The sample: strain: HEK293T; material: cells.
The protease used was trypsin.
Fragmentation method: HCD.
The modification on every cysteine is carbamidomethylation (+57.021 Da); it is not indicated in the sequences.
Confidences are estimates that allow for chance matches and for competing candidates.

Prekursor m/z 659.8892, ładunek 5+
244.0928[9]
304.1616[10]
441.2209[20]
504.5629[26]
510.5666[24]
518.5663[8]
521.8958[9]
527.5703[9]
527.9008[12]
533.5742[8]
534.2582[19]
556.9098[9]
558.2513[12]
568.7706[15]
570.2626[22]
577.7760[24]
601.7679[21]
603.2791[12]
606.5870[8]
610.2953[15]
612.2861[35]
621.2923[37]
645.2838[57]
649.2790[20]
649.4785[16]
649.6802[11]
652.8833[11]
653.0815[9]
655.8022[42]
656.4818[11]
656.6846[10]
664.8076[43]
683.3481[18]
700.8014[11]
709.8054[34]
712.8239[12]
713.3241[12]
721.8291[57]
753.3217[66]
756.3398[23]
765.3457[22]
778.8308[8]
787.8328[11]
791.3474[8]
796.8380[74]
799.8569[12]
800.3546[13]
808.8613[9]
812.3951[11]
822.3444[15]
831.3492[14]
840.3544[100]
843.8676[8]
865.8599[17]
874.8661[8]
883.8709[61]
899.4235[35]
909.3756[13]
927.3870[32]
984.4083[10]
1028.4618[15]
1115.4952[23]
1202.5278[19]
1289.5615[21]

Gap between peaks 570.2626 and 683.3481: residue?
The residue matching the gap of 113.0855 is leucine or isoleucine (L/I), residue mass 113.0841.

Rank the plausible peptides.
1. KKPTHSEGSDSSSNSSSSSESSSESELEHER (99%)

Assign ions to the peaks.
* 304.16 = y2
* 441.22 = y3
* 510.57 = b15^3+
* 534.26 = b10^2+
* 558.25 = y9^2+
* 568.77 = b11-H2O^2+
* 570.26 = y4
* 577.78 = b11^2+
* 601.77 = y10^2+
* 612.29 = b12-H2O^2+
* 621.29 = b12^2+
* 645.28 = y11^2+
* 655.80 = b13-H2O^2+
* 656.48 = p-NH3^5+
* 656.68 = p-NH3^5+ 13C
* 664.81 = b13^2+
* 683.35 = y5
* 700.80 = y12-H2O^2+
* 709.81 = y12^2+
* 712.82 = b14-H2O^2+
* 713.32 = b14-H2O^2+ 13C
* 721.83 = b14^2+
* 753.32 = y13^2+
* 756.34 = b15-H2O^2+
* 765.35 = b15^2+
* 787.83 = y14-H2O^2+
* 796.84 = y14^2+
* 799.86 = b16-H2O^2+
* 800.35 = b16-NH3^2+
* 808.86 = b16^2+
* 812.40 = y6
* 831.35 = y15-H2O^2+
* 840.35 = y15^2+
* 843.87 = b17-NH3^2+
* 874.87 = y16-H2O^2+
* 883.87 = y16^2+
* 899.42 = y7
* 927.39 = y17^2+
* 984.41 = y18^2+
* 1028.46 = y8
* 1115.50 = y9
* 1202.53 = y10
* 1289.56 = y11

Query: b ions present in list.
b10, b11, b12, b13, b14, b15 and b16.

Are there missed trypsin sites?
The missed-cleavage count is 1, with no cut after K1.

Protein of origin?
NK-tumor recognition protein (NKTR, P30414), residues 190 to 220.

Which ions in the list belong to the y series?
y2, y3, y4, y5, y6, y7, y8, y9, y10, y11, y12, y13, y14, y15, y16, y17 and y18.